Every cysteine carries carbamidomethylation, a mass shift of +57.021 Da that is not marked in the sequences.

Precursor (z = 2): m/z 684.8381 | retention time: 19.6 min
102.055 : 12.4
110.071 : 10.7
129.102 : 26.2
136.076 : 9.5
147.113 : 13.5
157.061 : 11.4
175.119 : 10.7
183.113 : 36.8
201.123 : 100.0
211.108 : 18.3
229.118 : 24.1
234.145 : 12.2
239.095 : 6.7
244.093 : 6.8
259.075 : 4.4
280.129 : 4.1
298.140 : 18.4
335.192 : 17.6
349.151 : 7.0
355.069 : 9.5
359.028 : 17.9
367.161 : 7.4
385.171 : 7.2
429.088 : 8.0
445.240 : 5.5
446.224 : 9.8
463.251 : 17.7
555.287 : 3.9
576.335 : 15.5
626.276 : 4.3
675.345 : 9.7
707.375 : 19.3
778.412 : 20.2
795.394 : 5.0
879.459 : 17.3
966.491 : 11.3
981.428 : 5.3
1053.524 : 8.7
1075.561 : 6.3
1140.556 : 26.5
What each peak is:
147.113 → y(1) +K
234.145 → y(2) +S
335.192 → y(3) +T
463.251 → y(4) +Q
576.335 → y(5) +I
707.375 → y(6) +M
778.412 → y(7) +A
879.459 → y(8) +T
966.491 → y(9) +S
1053.524 → y(10) +S
1140.556 → y(11) +S
229.118 → b(2) +EV
129.102 → y(1)-H2O
445.240 → y(4)-H2O
446.224 → y(4)-NH3
211.108 → b(2)-H2O
298.140 → b(3)-H2O
385.171 → b(4)-H2O
102.055 → a(1)
201.123 → a(2)
Proposed peptides:
1. EVSSSTAMIQTSK, 0.99
Formula: C55H97N15O23S
Bonds covered: 11 of 12
Source protein: IF rod domain-containing protein (LOC102179515, A0A452FBC7)
Protein's organism: Capra hircus
Precursor neutral mass: 1367.662 Da
Order taken from the database: E1-V2

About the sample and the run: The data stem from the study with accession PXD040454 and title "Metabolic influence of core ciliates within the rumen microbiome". Taxonomy: Capra hircus. Genome-centric metaproteomics of rumen fluid from lactating cattle and goats fed a control diet or a diet supplemented with corn oil and wheat starch, to describe the metabolic niches of rumen protozoa (ciliates) relative to bacteria and their link to methane emission. This dataset holds goat rumen fluid metaproteomes. Experimental condition: material: rumen fluid. The digest was prepared with trypsin. Measurements were performed with Q Exactive HF as the instrument.